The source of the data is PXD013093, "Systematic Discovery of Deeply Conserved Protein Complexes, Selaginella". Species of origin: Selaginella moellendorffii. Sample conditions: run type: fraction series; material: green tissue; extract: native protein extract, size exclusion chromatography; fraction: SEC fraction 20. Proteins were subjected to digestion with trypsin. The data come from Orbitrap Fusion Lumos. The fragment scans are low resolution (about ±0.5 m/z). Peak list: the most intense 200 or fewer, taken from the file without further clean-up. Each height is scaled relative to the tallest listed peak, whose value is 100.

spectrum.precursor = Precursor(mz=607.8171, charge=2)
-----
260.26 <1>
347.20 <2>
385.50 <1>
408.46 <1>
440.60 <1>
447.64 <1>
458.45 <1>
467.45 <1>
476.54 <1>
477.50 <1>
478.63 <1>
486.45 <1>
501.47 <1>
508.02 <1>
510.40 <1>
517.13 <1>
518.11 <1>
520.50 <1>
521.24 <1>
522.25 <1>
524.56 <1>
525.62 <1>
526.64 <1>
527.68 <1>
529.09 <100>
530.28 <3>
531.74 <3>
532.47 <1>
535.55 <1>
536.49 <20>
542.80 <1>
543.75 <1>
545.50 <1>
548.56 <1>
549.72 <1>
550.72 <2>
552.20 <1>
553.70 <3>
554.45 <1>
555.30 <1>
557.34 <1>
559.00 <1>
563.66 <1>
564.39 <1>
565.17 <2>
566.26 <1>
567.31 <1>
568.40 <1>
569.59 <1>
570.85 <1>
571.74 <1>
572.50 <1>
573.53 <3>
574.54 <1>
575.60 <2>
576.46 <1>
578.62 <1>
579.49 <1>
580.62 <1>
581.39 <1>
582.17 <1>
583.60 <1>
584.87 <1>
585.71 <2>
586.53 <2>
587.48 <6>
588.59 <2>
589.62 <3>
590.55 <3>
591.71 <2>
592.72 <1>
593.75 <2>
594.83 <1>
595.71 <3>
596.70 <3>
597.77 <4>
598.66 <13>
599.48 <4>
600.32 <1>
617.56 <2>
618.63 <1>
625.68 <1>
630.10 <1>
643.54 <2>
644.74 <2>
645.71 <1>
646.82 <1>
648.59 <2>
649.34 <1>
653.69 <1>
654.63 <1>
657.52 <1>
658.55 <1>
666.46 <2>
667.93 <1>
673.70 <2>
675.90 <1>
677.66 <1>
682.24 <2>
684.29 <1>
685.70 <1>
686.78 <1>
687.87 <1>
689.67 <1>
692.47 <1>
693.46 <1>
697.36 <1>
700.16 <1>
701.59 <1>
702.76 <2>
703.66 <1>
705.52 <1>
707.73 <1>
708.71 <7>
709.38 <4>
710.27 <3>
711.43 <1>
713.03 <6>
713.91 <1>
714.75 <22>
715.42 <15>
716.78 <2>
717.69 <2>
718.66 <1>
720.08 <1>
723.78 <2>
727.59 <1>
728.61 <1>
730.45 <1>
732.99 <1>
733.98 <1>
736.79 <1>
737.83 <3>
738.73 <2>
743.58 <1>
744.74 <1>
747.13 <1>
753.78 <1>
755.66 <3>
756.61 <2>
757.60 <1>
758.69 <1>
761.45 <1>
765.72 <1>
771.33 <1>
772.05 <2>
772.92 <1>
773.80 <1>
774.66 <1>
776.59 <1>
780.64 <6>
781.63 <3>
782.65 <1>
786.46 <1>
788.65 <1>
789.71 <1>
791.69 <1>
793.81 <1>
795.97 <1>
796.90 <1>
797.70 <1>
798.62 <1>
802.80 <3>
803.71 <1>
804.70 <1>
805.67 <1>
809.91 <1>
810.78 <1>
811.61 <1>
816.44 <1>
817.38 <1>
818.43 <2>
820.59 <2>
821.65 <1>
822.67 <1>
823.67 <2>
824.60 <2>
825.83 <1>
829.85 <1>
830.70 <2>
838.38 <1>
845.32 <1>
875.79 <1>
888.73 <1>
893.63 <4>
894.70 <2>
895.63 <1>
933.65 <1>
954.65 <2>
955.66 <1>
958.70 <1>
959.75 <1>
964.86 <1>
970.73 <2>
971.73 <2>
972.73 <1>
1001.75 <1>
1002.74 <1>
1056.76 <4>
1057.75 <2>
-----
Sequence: SAPENVEDLLK
Assignment confidence: high, 98%
Mods: none | Calculated mass: 1213.6190 Da | Precursor error: +0.5 ppm | Share of listed intensity explained: 26% | Observed mass: 1213.620 Da
Ions assigned: 529.09 -> y9++ | 709.38 -> b7-H2O | 598.66 -> precursor-H2O++